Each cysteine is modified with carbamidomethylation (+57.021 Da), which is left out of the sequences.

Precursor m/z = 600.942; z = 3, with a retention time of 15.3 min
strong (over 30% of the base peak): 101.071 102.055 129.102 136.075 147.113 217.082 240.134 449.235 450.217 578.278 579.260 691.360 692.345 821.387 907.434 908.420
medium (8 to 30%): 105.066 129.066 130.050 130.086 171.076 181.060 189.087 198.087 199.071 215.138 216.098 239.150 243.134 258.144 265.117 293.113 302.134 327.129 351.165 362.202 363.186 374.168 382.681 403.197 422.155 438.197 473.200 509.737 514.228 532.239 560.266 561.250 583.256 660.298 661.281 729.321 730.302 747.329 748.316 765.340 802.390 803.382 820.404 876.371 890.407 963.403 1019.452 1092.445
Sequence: QKYEESQSELESSQ[Deamidated]K
Estimated probability: 0.60
Lower-ranked matches: QKYEESQ[Deamidated]SELESSQK (confidence 0.20)
The fragments leave the site open.
Peak annotations (top candidate):
101.071: a1
102.055: E immonium
129.102: y1-H2O
130.086: y1-NH3
136.075: Y immonium
147.113: y1
189.087: int. ES-CO
198.087: int. SQ-H2O
199.071: int. ES-H2O
215.138: int. EL-CO
216.098: int. SQ
217.082: int. ES
239.150: b2-H2O
240.134: b2-NH3
243.134: int. EL
258.144: y2-H2O
265.117: int. YE-CO
293.113: int. YE
363.186: y3
374.168: b6-H2O(2+)
403.197: b3-NH3
422.155: int. YEE
438.197: b7-H2O(2+)
450.217: y4
509.737: y9-H2O(2+)
532.239: b4-NH3
561.250: y5-H2O
579.260: y5
660.298: b5-H2O
661.281: b5-NH3
692.345: y6
747.329: b6-H2O
748.316: b6-NH3
765.340: b6
803.382: y7-H2O
821.387: y7
876.371: b7-NH3
890.407: y8-H2O
908.420: y8
963.403: b8-NH3
1019.452: y9-NH3
1092.445: b9-NH3

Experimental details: The sample was prepared from Homo sapiens. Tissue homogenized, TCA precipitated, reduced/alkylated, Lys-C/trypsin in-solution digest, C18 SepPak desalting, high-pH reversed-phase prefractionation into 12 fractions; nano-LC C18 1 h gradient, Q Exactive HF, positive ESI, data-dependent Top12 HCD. The sample: material: right atrium biopsy; clinical group: mitral valve regurgitation; fraction: 4. Proteolysis was carried out with trypsin. Fragmentation was done with HCD.